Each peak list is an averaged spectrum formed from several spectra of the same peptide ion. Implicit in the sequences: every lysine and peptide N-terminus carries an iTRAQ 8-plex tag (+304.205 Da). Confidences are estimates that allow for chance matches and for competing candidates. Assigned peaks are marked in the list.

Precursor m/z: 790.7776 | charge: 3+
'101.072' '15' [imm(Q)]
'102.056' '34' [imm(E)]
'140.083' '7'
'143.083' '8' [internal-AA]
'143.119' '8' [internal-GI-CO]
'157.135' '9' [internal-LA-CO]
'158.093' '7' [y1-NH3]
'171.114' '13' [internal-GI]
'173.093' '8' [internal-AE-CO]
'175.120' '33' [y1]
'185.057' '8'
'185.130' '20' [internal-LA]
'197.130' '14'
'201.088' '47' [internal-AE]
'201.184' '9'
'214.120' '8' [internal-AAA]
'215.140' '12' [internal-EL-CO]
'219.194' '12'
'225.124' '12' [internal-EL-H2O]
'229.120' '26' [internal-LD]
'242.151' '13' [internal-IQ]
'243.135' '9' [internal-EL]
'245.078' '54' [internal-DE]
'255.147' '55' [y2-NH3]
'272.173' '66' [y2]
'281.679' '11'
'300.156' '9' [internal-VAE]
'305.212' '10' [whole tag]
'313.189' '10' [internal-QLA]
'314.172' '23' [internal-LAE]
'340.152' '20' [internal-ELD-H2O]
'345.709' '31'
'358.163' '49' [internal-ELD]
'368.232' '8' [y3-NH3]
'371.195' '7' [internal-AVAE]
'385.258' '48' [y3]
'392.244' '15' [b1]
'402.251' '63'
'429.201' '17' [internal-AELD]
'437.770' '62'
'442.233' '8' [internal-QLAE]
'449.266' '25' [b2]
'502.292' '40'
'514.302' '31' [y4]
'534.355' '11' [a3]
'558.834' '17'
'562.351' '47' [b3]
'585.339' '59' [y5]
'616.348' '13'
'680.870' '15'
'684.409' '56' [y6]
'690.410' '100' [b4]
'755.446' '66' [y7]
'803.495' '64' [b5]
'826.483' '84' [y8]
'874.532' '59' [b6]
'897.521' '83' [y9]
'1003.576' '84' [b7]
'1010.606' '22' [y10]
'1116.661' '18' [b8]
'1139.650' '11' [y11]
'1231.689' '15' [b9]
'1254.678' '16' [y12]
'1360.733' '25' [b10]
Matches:
1) SGIQLAELDELAAAVAELPR	firm, 99%
Molecular formula: C97[13C]7H176N27[15N]O34 | Protein's organism: Escherichia coli

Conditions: Derived from Escherichia coli. The method of fragmentation was HCD.